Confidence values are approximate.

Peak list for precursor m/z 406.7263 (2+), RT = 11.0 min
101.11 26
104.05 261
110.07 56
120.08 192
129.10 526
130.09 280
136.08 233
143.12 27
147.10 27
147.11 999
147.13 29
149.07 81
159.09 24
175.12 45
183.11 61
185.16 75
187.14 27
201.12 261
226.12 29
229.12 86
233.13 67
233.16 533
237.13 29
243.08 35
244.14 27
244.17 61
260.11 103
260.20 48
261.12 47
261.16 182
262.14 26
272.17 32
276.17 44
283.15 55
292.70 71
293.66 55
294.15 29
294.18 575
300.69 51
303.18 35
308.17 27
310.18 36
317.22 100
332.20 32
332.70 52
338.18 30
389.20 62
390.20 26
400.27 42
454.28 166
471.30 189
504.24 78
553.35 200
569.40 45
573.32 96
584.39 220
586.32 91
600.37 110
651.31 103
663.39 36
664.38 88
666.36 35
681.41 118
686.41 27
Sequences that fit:
1) MQVHGLK - 99%
PTMs: none
Formula: C35H61N11O9S
Calculated mass: 811.4374 Da
Explained intensity: 41%
Bonds covered: 6 of 6
From protein: NAD-dependent epimerase/dehydratase (Celly_0993, F0RE60)
Protein positions: 292-298
Species: Cellulophaga lytica
Residues whose order the peaks leave open: none
Peak labels: 147.11 is y1; 129.10 is y1-H2O; 130.09 is y1-NH3; 104.05 is M immonium; 553.35 is y5; 454.28 is y4; 681.41 is y6; 260.11 is b2; 317.22 is y3; 664.38 is y6-NH3; 110.07 is H immonium; 332.70 is y6-NH3 2+; 260.20 is y2; 243.08 is b2-NH3; 308.17 is internal-HGL; 101.11 is K immonium

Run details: The study's record names Cellulophaga lytica and Pseudosulfitobacter pseudonitzschiae. Cells harvested from RMAR agar plates, lysed in SDS/DTT buffer by sonication, digested using protein aggregation capture on microparticles; nano-LC (nLC1000) Orbitrap Exploris 480 data-dependent MS/MS, label-free quantification with MaxQuant. Recorded for this sample: material: cells from agar colonies; medium: RMAR agar (1.2% agar). Proteolysis was carried out with trypsin. Measured on Orbitrap Exploris 480 (HCD).